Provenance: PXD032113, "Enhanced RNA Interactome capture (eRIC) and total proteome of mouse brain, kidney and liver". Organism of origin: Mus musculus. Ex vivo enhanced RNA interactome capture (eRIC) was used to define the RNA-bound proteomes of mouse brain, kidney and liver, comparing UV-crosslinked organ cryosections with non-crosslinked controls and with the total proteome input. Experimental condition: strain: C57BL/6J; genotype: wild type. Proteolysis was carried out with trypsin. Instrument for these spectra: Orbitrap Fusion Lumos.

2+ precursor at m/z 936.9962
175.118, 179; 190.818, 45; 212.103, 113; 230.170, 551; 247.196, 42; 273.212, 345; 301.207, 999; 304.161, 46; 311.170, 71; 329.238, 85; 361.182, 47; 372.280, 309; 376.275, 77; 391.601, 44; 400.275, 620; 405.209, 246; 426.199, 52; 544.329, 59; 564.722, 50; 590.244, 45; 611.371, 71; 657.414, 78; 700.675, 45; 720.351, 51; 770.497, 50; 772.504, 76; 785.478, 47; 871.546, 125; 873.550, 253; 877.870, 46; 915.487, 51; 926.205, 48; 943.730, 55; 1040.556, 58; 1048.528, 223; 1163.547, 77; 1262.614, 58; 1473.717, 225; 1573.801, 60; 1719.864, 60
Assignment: [TMT6plex]-AVPNVDAGSIISDTER
Est. probability: 99%
PTMs: a TMT 6/10/11-plex tag on the N-terminus
Molecular formula: C76[13C]4H134N21[15N]O29
Monoisotopic mass: 1871.9792 Da
Matched intensity: 75%
Protein: Neurobeachin (Nbea, Q9EPN1)
Residues: 1241-1256
Taxon: Mus musculus
Observed mass: 1871.978 Da
Order not fixed by the main ion series: P3-N4, A7-S9, I11-D13
Assigned peaks:
175.12: y1
304.16: y2
405.21: y3
720.35: y6
1048.53: y10
1163.55: y11
1262.61: y12
1473.72: y14
301.21: b1
400.28: b2
611.37: b4
1040.56: b9
590.24: y5-NH3
273.21: a1
372.28: a2
212.10: internal PN
311.17: internal VPN
426.20: internal PNVD
230.17: whole tag